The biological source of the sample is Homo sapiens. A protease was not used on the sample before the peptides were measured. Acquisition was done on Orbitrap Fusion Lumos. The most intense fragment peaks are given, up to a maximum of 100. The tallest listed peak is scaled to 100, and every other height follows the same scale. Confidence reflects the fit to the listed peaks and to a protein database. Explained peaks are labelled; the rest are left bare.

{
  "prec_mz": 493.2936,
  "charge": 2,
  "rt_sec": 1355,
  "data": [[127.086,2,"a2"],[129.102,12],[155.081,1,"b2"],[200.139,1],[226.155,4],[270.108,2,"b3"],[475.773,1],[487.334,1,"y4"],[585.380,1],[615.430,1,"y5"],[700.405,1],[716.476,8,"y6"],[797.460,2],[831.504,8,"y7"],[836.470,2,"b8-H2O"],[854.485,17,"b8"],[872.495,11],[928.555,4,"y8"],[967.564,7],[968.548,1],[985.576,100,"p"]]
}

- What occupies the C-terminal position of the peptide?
  L/I, that is, leucine or isoleucine.

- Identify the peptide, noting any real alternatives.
  GPDTKRAKL
Posterior probability: 0.99

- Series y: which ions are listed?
  y4, y5, y6, y7 and y8.